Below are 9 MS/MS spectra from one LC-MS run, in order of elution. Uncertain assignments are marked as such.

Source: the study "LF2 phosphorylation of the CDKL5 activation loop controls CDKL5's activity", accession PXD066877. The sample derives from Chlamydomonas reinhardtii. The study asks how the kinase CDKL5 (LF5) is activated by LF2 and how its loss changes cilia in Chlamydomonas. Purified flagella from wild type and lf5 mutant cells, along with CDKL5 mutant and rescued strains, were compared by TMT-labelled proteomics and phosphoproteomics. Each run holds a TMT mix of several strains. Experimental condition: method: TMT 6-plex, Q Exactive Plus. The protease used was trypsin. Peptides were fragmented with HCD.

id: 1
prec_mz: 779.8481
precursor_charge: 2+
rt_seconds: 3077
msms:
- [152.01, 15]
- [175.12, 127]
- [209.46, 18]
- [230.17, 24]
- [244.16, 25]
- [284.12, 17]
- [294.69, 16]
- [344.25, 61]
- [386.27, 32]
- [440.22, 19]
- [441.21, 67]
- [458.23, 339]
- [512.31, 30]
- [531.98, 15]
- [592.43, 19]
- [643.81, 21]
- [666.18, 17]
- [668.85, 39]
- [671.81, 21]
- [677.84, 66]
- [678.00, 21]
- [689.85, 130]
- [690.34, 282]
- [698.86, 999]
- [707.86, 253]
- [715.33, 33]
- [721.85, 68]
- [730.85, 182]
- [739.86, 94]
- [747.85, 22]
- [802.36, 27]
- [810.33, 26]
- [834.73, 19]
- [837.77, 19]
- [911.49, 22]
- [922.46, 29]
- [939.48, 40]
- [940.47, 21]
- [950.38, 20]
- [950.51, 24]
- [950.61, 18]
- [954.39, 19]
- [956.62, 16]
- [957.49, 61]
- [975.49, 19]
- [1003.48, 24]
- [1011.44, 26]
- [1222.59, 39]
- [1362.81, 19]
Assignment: [TMT6plex]-RGS[Phospho]M[Oxidation]SGAEPGER - probable, 95%
Peaks accounted for: 175.12 -> y1, 230.17 -> whole tag, 284.12 -> int EPG, 386.27 -> b1, 440.22 -> y4-H2O, 441.21 -> y4-NH3, 458.23 -> y4, 512.31 -> b3-H3PO4, 643.81 -> b11-H3PO4^2, 715.33 -> y7, 730.85 -> precursor-H3PO4^2, 747.85 -> precursor-CH4SO^2, 802.36 -> y8, 1003.48 -> b8-H3PO4

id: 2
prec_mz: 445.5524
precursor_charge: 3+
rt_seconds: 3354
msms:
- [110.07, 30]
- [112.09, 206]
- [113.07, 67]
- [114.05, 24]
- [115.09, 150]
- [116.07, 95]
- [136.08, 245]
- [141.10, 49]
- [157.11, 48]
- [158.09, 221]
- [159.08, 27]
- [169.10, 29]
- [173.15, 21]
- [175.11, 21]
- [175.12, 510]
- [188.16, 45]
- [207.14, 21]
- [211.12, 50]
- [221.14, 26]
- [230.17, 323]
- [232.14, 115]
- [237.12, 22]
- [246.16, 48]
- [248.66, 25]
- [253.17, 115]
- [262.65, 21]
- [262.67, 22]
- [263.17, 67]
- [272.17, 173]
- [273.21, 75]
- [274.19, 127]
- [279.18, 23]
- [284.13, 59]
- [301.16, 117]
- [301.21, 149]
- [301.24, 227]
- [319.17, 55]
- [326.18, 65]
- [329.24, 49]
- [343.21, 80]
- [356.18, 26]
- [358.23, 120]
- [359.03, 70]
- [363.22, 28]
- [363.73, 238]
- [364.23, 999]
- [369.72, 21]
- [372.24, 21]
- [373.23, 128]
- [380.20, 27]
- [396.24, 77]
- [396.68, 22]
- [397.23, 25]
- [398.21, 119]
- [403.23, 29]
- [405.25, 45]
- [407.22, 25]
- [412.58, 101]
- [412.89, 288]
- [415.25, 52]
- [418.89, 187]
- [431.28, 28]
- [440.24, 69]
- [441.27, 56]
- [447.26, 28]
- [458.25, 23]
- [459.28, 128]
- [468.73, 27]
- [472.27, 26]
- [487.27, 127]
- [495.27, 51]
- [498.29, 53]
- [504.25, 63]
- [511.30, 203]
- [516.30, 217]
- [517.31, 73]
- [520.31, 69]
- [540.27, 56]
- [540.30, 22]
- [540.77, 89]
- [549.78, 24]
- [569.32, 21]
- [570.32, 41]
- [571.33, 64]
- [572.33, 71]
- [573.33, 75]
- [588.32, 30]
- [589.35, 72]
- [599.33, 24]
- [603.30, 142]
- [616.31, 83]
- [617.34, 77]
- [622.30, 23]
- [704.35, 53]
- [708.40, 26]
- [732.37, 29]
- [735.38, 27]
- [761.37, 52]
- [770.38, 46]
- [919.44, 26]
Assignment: [TMT6plex]-AGTGTYRS[Phospho]GR - possible, 45% / [TMT6plex]-AGTGT[Phospho]YRSGR - unlikely, 25% / [TMT6plex]-AGTGTY[Phospho]RSGR - unlikely, 25%
Peaks accounted for (first sequence): 112.09 -> imm R-NH3, 136.08 -> imm Y, 157.11 -> y1-H2O, 158.09 -> y1-NH3, 175.12 -> y1, 230.17 -> whole tag, 232.14 -> y2, 273.21 -> a1, 301.16 -> y3-H3PO4, 301.21 -> b1, 358.23 -> b2, 412.89 -> precursor-H3PO4^3, 431.28 -> a3, 441.27 -> b3-H2O, 459.28 -> b3, 468.73 -> y9-H3PO4^2, 498.29 -> b4-H2O, 516.30 -> b4, 589.35 -> a5, 599.33 -> b5-H2O, 617.34 -> b5

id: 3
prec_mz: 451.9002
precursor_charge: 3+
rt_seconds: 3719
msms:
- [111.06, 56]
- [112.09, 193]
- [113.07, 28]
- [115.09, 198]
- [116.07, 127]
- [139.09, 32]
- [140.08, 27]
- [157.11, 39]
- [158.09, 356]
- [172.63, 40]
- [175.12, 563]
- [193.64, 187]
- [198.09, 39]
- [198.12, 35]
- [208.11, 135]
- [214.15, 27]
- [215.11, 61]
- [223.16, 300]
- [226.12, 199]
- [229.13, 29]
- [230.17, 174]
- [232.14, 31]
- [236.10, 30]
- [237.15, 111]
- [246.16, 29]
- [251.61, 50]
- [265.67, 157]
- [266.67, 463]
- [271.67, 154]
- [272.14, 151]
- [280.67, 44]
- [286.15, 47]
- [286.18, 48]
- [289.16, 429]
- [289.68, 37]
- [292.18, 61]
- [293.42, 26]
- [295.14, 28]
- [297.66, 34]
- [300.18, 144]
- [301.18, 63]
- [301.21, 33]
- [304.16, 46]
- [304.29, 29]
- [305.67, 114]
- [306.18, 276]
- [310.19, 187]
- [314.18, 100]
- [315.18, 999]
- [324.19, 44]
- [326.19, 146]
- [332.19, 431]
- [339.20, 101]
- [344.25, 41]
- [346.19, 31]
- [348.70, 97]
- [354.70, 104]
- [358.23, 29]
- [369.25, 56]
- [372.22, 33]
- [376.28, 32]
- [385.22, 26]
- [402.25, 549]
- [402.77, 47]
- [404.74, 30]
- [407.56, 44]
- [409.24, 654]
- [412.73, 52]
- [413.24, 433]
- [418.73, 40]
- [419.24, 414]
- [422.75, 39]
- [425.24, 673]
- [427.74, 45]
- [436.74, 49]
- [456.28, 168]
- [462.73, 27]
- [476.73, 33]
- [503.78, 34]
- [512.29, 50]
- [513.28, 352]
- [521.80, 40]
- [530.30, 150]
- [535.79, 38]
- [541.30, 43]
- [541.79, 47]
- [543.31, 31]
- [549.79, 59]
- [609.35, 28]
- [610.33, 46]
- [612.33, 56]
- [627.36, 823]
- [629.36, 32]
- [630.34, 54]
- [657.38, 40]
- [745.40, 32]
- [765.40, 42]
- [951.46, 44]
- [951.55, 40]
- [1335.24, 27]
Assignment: [TMT6plex]-RSSS[Phospho]PQLGGR - probable, 85% / [TMT6plex]-RSS[Phospho]SPQLGGR - unlikely, 10%
Peaks accounted for (first sequence): 112.09 -> imm R-NH3, 157.11 -> y1-H2O, 158.09 -> y1-NH3, 175.12 -> y1, 193.64 -> b1^2, 198.12 -> int PQ-CO, 215.11 -> y2-NH3, 226.12 -> int PQ, 230.17 -> whole tag, 232.14 -> y2, 237.15 -> b2^2, 271.67 -> b3-H2O^2, 272.14 -> y3-NH3, 280.67 -> b3^2, 289.16 -> y3, 305.67 -> y6-NH3^2, 314.18 -> y6^2, 315.18 -> b4-H3PO4^2, 339.20 -> int PQL, 385.22 -> y4-NH3, 402.25 -> y4, 419.24 -> precursor-H3PO4^3, 427.74 -> b6-H3PO4^2, 456.28 -> b2-NH3, 476.73 -> b6^2, 513.28 -> y5-NH3, 530.30 -> y5, 541.30 -> b9-H3PO4^2, 543.31 -> b3-NH3, 610.33 -> y6-NH3, 627.36 -> y6, 629.36 -> b4-H3PO4

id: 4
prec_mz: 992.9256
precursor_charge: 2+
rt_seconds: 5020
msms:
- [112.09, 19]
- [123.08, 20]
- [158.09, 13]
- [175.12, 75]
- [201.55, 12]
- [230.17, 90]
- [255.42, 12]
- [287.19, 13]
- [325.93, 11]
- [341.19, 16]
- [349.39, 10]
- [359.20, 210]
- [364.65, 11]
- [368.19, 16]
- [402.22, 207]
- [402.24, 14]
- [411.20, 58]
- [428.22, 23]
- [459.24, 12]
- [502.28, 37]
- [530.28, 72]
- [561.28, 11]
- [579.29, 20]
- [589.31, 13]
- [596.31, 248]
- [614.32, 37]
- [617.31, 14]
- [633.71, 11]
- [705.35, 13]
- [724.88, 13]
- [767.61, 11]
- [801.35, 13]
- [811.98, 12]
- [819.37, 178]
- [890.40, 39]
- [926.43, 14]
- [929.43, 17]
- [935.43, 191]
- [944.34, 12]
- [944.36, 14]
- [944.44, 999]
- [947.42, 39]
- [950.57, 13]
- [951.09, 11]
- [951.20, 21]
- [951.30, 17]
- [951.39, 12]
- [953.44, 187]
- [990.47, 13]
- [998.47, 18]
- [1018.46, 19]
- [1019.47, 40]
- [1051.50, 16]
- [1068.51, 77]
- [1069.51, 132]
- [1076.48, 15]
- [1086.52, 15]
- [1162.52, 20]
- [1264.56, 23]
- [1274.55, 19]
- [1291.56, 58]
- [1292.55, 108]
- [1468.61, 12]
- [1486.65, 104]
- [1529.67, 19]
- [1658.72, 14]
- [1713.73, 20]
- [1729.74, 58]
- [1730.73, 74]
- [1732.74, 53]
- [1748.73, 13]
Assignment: [TMT6plex]-GDGASSDAGAGSEPAS[Phospho]PSR - confident, 98%
Peaks accounted for: 112.09 -> imm R-NH3, 158.09 -> y1-NH3, 175.12 -> y1, 230.17 -> whole tag, 287.19 -> b1, 341.19 -> y3-H2O, 359.20 -> y3, 402.22 -> b2, 428.22 -> y4-H3PO4, 459.24 -> b3, 502.28 -> a4, 530.28 -> b4, 589.31 -> a5, 596.31 -> y6-H3PO4, 617.31 -> b5, 801.35 -> b7-H2O, 819.37 -> b7, 890.40 -> b8, 947.42 -> b9, 990.47 -> a10, 1018.46 -> b10, 1068.51 -> y12-H3PO4, 1162.52 -> b12, 1291.56 -> b13

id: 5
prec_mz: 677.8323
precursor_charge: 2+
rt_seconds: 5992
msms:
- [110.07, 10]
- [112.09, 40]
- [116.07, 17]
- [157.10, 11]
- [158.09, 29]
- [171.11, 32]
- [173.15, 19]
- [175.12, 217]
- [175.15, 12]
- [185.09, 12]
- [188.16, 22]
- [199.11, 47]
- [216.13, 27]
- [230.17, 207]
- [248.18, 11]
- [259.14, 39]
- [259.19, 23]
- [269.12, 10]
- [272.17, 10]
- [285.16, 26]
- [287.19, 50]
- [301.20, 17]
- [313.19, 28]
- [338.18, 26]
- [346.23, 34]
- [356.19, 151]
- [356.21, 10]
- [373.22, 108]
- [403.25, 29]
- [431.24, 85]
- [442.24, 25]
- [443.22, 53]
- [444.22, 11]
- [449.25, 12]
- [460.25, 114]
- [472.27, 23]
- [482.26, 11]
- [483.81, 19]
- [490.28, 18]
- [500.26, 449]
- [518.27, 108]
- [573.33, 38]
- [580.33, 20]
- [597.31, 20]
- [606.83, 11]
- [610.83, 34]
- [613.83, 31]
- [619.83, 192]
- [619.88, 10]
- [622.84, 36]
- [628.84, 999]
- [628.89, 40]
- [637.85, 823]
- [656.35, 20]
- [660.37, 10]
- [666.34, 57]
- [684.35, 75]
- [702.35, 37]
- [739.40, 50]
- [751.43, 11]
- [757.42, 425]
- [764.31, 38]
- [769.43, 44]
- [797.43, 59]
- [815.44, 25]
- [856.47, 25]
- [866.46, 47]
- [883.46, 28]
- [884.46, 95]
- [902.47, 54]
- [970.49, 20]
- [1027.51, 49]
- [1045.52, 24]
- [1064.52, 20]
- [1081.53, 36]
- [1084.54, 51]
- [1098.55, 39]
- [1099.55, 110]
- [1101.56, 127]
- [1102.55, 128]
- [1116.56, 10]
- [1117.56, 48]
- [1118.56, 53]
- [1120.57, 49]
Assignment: [TMT6plex]-GSGS[Phospho]PSLSPTR - confident, 98%
Peaks accounted for: 112.09 -> imm R-NH3, 157.10 -> int PS-CO, 158.09 -> y1-NH3, 171.11 -> int PT-CO, 175.12 -> y1, 185.09 -> int PS, 199.11 -> int PT, 230.17 -> whole tag, 259.14 -> y2-NH3, 259.19 -> a1, 287.19 -> b1, 346.23 -> a2, 356.19 -> y3-NH3, 356.21 -> b2-H2O, 373.22 -> y3, 403.25 -> a3, 431.24 -> b3, 442.24 -> y4-H2O, 443.22 -> y4-NH3, 460.25 -> y4, 482.26 -> int PSLSP, 500.26 -> b4-H3PO4, 573.33 -> y5, 597.31 -> b5-H3PO4, 628.84 -> precursor-H3PO4^2, 660.37 -> y6, 684.35 -> b6-H3PO4, 739.40 -> y7-H2O, 757.42 -> y7, 764.31 -> b6-H2O, 797.43 -> b7-H3PO4, 883.46 -> y9-H3PO4, 884.46 -> b8-H3PO4, 970.49 -> y10-H3PO4

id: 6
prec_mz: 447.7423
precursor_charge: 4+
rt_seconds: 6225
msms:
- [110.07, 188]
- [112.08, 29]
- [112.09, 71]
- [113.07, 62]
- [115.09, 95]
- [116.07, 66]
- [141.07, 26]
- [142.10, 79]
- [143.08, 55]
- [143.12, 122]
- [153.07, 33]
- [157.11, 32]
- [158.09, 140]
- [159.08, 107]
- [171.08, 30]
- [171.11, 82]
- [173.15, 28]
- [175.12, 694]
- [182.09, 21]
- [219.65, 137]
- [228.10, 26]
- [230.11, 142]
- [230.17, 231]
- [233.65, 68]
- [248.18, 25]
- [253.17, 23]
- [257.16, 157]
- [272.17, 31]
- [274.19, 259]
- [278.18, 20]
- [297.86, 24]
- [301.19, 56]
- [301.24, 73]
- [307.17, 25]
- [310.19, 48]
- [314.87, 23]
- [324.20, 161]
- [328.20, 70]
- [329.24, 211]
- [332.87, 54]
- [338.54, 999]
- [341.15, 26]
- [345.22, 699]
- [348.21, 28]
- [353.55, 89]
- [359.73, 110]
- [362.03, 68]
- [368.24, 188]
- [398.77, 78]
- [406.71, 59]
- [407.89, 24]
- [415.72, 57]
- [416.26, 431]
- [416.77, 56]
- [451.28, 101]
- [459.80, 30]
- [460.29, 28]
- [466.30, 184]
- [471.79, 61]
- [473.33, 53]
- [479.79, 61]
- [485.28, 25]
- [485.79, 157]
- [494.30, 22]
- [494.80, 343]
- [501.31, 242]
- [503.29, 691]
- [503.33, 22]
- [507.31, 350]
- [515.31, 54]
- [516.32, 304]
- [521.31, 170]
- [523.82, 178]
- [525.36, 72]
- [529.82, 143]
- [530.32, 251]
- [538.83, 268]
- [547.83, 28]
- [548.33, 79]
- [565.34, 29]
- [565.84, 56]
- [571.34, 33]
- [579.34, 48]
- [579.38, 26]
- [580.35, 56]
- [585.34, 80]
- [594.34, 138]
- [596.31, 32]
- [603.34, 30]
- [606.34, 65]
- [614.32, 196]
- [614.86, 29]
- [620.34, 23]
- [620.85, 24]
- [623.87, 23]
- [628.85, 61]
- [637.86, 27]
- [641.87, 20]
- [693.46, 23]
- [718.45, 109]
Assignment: [TMT6plex]-VHLRPS[Phospho]SAQSAAVR - possible, 50% / [TMT6plex]-VHLRPSS[Phospho]AQSAAVR - possible, 50%
Peaks accounted for (first sequence): 110.07 -> imm H, 112.09 -> imm R-NH3, 115.09 -> int AA-CO, 141.07 -> int SA-H2O, 143.08 -> int AA, 143.12 -> int AV-CO, 157.11 -> y1-H2O, 158.09 -> y1-NH3, 159.08 -> int SA, 171.11 -> int AV, 175.12 -> y1, 230.11 -> int SAA, 230.17 -> whole tag, 233.65 -> b2^2, 257.16 -> y2-NH3, 274.19 -> y2, 278.18 -> b5^3, 301.24 -> a1, 307.17 -> y6-H2O^2, 328.20 -> y3-NH3, 329.24 -> b1, 345.22 -> y3, 359.73 -> b4-NH3^2, 368.24 -> b4^2, 416.26 -> y4, 416.77 -> b5^2, 451.28 -> b6-H3PO4^2, 466.30 -> b2, 485.28 -> y5-H2O, 494.80 -> b7-H3PO4^2, 503.29 -> y5, 530.32 -> b8-H3PO4^2, 579.38 -> b3, 594.34 -> b9-H3PO4^2, 614.32 -> y6-NH3, 637.86 -> b10-H3PO4^2, 718.45 -> b4-NH3

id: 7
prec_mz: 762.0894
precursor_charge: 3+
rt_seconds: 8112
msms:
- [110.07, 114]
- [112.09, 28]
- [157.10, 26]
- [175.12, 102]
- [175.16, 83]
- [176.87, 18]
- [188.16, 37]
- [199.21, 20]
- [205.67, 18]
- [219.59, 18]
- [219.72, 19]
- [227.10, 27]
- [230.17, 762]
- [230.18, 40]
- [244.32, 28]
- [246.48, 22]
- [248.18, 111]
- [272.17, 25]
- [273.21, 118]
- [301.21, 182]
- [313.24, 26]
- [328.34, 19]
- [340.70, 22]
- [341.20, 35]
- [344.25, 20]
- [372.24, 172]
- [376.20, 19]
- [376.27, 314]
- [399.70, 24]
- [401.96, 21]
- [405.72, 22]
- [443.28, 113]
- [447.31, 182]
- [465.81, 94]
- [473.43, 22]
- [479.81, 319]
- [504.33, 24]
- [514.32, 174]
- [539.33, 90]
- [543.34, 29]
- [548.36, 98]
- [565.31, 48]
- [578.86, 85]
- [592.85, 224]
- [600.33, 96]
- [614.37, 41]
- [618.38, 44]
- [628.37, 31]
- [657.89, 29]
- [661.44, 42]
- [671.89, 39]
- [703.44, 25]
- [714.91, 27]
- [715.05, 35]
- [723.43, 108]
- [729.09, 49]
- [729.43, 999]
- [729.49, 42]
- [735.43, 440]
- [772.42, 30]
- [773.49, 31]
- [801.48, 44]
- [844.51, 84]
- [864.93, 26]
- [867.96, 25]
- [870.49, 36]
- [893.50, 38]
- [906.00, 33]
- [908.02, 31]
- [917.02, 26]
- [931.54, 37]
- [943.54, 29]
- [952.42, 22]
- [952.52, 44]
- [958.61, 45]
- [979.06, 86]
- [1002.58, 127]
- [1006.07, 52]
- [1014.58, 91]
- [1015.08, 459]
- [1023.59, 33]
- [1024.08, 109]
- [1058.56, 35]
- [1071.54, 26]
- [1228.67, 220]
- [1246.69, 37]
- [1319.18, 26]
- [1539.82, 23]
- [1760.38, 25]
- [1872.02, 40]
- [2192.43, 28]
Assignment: [TMT6plex]-AAAASK[TMT6plex]PEASGGS[Phospho]LTAK[TMT6plex] - probable, 95%
Peaks accounted for: 227.10 -> int PE, 230.17 -> whole tag, 273.21 -> a1, 301.21 -> b1, 344.25 -> a2, 372.24 -> b2, 376.27 -> y1, 405.72 -> y5-H2O^2, 443.28 -> b3, 447.31 -> y2, 479.81 -> b6^2, 514.32 -> b4, 548.36 -> y3, 592.85 -> b8^2, 628.37 -> b9^2, 661.44 -> y4, 671.89 -> b10^2, 729.43 -> precursor-H3PO4^3, 844.51 -> y7-H3PO4, 870.49 -> b15-H3PO4^2, 906.00 -> b16-H3PO4^2, 908.02 -> y15-H3PO4^2, 931.54 -> y8-H3PO4, 943.54 -> y16-H3PO4^2, 958.61 -> b6, 1002.58 -> y9-H3PO4, 1228.67 -> y11-H3PO4

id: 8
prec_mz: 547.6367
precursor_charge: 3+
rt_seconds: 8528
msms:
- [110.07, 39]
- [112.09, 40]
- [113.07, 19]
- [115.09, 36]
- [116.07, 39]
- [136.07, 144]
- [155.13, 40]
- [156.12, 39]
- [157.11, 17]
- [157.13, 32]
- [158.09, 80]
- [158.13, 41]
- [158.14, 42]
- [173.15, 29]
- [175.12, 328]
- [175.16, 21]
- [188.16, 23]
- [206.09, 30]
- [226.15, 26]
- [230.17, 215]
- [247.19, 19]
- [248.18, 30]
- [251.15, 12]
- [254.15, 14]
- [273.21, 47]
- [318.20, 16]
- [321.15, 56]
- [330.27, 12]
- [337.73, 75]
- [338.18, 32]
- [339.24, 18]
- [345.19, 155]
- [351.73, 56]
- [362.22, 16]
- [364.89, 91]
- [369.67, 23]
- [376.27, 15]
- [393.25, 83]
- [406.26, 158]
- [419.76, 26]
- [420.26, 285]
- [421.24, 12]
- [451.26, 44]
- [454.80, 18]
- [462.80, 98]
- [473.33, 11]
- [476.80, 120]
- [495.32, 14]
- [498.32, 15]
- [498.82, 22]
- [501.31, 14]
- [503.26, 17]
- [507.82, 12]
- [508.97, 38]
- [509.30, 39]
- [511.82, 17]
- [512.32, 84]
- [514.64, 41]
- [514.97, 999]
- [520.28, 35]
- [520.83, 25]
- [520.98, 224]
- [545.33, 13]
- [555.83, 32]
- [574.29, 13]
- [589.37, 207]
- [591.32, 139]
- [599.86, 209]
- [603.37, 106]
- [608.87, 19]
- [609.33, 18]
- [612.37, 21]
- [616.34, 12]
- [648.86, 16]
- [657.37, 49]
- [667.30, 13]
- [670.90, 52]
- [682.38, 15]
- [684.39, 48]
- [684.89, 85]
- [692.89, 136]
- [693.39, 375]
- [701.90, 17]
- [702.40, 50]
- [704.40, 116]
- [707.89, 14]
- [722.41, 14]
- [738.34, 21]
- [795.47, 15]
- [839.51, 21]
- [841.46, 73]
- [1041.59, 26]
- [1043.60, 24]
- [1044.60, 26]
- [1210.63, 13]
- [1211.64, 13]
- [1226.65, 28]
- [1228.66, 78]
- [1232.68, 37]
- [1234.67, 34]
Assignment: [TMT6plex]-DK[TMT6plex]HLAS[Phospho]LYR - confident, 99%
Peaks accounted for: 110.07 -> imm H, 112.09 -> imm R-NH3, 136.07 -> imm Y, 157.11 -> y1-H2O, 158.09 -> y1-NH3, 175.12 -> y1, 230.17 -> whole tag, 251.15 -> int HL, 321.15 -> y2-NH3, 338.18 -> y2, 345.19 -> b1, 351.73 -> b2^2, 420.26 -> b3^2, 421.24 -> y7-H3PO4^2, 451.26 -> y3, 476.80 -> b4^2, 495.32 -> int K[TMT6plex]H, 512.32 -> b5^2, 514.97 -> precursor-H3PO4^3, 520.28 -> y4-H3PO4, 591.32 -> y5-H3PO4, 599.86 -> y8-H3PO4^2, 603.37 -> b7-H3PO4^2, 704.40 -> y6-H3PO4, 839.51 -> b3, 841.46 -> y7-H3PO4

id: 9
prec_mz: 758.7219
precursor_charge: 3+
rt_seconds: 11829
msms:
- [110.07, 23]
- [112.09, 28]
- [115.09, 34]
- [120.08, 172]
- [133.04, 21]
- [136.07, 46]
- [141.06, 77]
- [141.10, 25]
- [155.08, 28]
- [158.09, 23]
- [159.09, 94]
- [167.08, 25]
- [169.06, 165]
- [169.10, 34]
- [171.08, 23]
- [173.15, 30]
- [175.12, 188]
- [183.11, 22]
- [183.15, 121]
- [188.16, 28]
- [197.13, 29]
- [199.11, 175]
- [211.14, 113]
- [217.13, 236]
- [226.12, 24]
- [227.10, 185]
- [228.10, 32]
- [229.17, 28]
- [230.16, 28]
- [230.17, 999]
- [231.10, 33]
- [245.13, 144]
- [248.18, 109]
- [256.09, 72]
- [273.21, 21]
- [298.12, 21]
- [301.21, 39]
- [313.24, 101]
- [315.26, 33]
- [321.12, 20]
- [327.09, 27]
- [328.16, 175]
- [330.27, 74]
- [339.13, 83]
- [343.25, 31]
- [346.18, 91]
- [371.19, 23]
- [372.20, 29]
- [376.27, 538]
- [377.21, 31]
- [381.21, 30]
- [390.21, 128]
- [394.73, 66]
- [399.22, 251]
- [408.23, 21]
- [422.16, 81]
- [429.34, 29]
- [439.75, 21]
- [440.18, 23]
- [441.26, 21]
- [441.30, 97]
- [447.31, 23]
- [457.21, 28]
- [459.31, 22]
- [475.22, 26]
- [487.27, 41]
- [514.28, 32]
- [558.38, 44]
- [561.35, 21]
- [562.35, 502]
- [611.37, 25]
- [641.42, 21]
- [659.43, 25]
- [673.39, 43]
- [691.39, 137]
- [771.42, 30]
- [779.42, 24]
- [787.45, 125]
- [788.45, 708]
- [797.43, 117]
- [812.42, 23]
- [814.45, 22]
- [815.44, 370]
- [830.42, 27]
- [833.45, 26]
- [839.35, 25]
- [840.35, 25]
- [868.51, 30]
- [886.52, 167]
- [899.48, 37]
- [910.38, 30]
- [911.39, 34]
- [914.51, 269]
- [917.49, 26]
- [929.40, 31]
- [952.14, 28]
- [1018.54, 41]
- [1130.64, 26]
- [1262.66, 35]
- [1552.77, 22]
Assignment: [Acetyl]-S[Phospho]GSTTK[TMT6plex]VPFTEPEWK[TMT6plex] - possible, 40% / [Acetyl]-SGS[Phospho]TTK[TMT6plex]VPFTEPEWK[TMT6plex] - unlikely, 30% / [Acetyl]-SGSTT[Phospho]K[TMT6plex]VPFTEPEWK[TMT6plex] - unlikely, 15% / [Acetyl]-SGST[Phospho]TK[TMT6plex]VPFTEPEWK[TMT6plex] - unlikely, 15%
Peaks accounted for (first sequence): 120.08 -> imm F, 159.09 -> imm W, 169.06 -> b2-H3PO4, 230.17 -> whole tag, 256.09 -> b3-H3PO4, 328.16 -> int PFT-H2O, 346.18 -> int PFT, 376.27 -> y1, 394.73 -> y4^2, 408.23 -> b6-H3PO4^2, 475.22 -> int PFTE, 558.38 -> int TK[TMT6plex]V, 562.35 -> y2, 659.43 -> int TTK[TMT6plex]V, 673.39 -> y3-H2O, 691.39 -> y3, 771.42 -> y4-NH3, 788.45 -> y4, 815.44 -> b6-H3PO4, 899.48 -> y5-H2O, 914.51 -> b7-H3PO4, 917.49 -> y5, 1018.54 -> y6, 1262.66 -> y8